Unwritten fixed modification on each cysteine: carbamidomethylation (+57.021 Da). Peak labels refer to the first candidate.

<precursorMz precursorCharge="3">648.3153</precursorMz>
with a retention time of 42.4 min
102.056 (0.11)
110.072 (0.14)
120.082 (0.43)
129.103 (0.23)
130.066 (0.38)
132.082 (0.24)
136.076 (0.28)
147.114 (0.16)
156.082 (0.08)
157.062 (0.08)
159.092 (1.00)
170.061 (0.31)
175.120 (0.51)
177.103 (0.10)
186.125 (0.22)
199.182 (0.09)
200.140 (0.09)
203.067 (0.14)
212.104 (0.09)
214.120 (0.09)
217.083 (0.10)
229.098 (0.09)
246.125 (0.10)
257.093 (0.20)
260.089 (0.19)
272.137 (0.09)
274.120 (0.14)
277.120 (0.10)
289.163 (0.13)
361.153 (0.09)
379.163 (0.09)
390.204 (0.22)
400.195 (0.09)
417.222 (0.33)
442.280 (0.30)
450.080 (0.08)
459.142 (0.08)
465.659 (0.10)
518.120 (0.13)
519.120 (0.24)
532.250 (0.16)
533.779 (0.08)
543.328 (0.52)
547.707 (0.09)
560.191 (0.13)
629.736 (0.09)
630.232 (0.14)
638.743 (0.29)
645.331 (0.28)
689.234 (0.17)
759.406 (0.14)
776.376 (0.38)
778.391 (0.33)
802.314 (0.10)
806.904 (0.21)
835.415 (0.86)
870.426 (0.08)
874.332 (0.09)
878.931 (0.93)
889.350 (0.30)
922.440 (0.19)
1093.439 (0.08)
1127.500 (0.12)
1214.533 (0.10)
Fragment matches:
- immonium E, 102.056
- immonium W, 159.092
- y1+, 175.120
- GGP internal, 212.104
- a2+, 246.125
- b2+, 274.120
- y4+, 442.280
- y5+, 543.328
- y7+, 759.406
- y14++, 778.391
- y15++, 806.904
- y16++, 835.415
- y17-NH3++, 870.426
- y17++, 878.931
Candidate sequences:
#1 WSGGPGLREEDTDTPGLR 0.90
Mods: none; Formula: C82H127N25O30; Monoisotopic mass: 1941.9181 Da; Intensity explained: 39%; Source protein: Rho guanine nucleotide exchange factor 17 (ARHGEF17, Q96PE2); Residues: 22-39; Organism: Homo sapiens; Neutral mass: 1941.924 Da

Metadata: Taxon: Homo sapiens. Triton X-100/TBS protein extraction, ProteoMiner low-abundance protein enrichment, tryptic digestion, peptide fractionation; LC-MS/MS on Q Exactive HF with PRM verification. Sample details: material: kidney tissue; method: LC-MS/MS, Q Exactive HF. enzyme=trypsin. Fragmentation = HCD.